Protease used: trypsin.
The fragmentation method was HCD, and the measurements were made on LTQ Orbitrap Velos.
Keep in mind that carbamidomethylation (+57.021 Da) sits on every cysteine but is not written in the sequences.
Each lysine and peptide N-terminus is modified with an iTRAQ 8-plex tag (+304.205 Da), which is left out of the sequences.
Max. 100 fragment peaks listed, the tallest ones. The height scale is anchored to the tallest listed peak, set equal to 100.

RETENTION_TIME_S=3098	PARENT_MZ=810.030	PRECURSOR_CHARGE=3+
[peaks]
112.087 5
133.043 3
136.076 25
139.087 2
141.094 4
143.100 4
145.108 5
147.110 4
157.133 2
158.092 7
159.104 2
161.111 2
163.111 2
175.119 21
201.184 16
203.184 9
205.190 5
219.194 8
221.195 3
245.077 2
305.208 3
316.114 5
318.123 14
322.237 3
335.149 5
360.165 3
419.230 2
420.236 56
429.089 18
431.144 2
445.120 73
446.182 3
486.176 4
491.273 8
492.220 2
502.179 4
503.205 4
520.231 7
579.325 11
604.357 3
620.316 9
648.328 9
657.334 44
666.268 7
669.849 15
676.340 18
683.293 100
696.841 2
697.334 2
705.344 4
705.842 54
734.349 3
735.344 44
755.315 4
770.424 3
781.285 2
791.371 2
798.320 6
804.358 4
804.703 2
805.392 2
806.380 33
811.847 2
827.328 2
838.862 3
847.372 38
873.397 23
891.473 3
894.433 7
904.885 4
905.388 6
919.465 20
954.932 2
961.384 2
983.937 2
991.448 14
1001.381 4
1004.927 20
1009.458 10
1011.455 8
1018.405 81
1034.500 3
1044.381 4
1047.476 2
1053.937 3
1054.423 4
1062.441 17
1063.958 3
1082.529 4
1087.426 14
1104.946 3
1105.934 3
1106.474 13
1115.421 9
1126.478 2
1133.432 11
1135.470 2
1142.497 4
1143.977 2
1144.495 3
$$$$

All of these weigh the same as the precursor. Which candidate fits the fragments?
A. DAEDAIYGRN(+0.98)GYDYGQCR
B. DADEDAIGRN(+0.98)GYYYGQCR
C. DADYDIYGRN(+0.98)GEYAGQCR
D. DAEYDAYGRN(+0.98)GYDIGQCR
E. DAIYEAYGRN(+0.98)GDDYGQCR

A - DAEDAIYGRN(+0.98)GYDYGQCR.

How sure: 99%
Fragment assignments: {"y1": 175.119, "y2": 335.149, "y4": 520.231, "y5": 683.293, "y6": 798.320, "y7": 961.384, "y8": 1018.405, "y9": 1133.432, "y12^2+": 755.315, "y13^2+": 811.847, "y14^2+": 847.372, "y15^2+": 904.885, "y17^2+": 1004.927, "b1": 420.236, "b2": 491.273, "b3": 620.316, "b4": 735.344, "b5": 806.380, "b6": 919.465, "b7": 1082.529, "b9^2+": 648.328, "b10^2+": 705.842, "b11^2+": 734.349, "b13^2+": 873.397, "b14^2+": 954.932, "b16^2+": 1047.476, "y1-17": 158.092, "y2-17": 318.123, "y3-17": 446.182, "y4-17": 503.205, "y5-17": 666.268, "y6-17": 781.285, "y8-17": 1001.381, "y9-18": 1115.421, "y14-17^2+": 838.862, "b10-18^2+": 696.841, "b10-17^2+": 697.334, "a6": 891.473, "precursor-17^3+": 804.358, "internal ED": 245.077, "internal AED": 316.114, "internal YGRN(+0.98)": 492.220, "R-17 immonium": 112.087, "C(cam) immonium": 133.043, "Y immonium": 136.076, "whole tag": 305.208, "precursor-17^3+ 13C": 804.703, "y15^2+ 13C": 905.388}